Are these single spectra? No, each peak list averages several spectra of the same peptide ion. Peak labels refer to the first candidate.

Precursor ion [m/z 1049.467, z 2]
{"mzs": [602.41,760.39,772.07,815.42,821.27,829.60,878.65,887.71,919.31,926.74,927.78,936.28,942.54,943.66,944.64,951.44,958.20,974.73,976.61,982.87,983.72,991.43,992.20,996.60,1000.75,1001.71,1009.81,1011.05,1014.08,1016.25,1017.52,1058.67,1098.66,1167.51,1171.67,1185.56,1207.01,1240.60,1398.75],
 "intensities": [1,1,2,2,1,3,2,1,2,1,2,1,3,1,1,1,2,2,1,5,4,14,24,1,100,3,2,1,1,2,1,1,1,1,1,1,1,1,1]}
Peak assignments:
mz,ion
878.65,y14 2+
942.54,b8-H3PO4
943.66,b8-H3PO4 M+1
1000.75,precursor-H3PO4 2+
1185.56,b10-H3PO4
1398.75,b12-H3PO4
First choice: INDKC(cam)ES(ph)INENVNNINK [very strong, 99%]
Mods: carbamidomethylation on C5 and phosphorylation on S7; Calculated monoisotopic mass: 2096.9198 Da; Bond coverage: 1 of 16

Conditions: The sample was prepared from Plasmodium falciparum. Spectra were acquired by CID fragmentation. Fragment m/z values are accurate only to about 0.5.